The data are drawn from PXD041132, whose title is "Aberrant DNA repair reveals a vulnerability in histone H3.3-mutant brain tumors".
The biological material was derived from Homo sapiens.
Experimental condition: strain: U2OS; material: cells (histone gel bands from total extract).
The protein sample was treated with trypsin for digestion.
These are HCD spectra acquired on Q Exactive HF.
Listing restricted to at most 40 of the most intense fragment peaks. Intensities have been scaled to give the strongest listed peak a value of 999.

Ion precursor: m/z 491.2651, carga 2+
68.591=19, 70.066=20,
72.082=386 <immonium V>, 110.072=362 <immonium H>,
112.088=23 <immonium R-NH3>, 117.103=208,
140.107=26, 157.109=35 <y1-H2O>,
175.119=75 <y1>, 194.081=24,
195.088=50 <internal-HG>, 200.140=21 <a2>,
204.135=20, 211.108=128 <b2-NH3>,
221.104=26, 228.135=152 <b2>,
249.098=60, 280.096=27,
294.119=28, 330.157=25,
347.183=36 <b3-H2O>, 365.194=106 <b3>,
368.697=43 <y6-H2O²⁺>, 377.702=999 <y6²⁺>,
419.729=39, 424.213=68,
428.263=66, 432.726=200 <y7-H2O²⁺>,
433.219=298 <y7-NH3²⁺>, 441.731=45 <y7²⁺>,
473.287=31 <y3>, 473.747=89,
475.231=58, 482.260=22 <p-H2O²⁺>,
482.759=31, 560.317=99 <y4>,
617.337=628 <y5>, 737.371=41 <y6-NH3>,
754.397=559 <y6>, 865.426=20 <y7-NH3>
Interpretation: VQHGSNK[Propionyl]R, highly likely, 90%
Molecular formula: C40H68N16O13 | Calculated mass: 980.5152 Da | Error: +0.5 ppm | Backbone bonds with an ion: 6 of 7 | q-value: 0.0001 | Protein match: Large ribosomal subunit protein uL23m (MRPL23, Q16540) | Taxon: Homo sapiens | Neutral mass: 980.516 Da